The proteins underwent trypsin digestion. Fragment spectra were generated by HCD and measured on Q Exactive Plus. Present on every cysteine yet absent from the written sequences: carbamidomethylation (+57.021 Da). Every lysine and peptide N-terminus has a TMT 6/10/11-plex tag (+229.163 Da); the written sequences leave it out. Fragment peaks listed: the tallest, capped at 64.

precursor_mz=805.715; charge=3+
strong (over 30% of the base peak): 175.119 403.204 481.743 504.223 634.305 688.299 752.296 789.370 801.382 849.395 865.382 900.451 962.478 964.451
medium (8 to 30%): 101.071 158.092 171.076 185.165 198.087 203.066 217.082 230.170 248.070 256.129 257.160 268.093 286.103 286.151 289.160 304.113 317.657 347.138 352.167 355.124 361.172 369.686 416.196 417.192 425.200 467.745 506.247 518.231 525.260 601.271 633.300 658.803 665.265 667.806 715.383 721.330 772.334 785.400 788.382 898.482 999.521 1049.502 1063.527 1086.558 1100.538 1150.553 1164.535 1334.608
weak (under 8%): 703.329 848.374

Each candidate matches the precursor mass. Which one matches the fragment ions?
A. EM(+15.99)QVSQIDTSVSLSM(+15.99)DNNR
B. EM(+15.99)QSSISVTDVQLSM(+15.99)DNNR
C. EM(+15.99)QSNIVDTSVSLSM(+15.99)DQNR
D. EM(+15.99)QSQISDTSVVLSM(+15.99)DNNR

EM(+15.99)QSQISDTSVVLSM(+15.99)DNNR, option D. Looking at matched b and y ions, we get 9 for A, 10 for B, 5 for C and 17 for D.

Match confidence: 0.99
Fragment matches: 849.395 is b5 | 962.478 is b6 | 801.382 is y7-CH4SO | 900.451 is y8-CH4SO | 752.296 is y6 | 688.299 is y6-CH4SO | 175.119 is y1 | 865.382 is y7 | 403.204 is y3 | 964.451 is y8 | 634.305 is b3 | 721.330 is b4 | 1334.608 is b10-H2O | 785.400 is b5-CH4SO | 286.103 is internal-SDT-H2O | 203.066 is internal-SD | 999.521 is y9-CH4SO | 518.231 is y4 | 665.265 is y5 | 1086.558 is y10-CH4SO | 601.271 is y5-CH4SO | 304.113 is internal-SDT | 506.247 is b2 | 1049.502 is b7 | 1164.535 is b8 | 898.482 is b6-CH4SO | 1100.538 is b8-CH4SO | 101.071 is immonium Q | 217.082 is internal-DT | 230.170 is intact tag | 1063.527 is y9 | 1150.553 is y10 | 289.160 is y2 | 158.092 is y1-NH3 | 703.329 is b4-H2O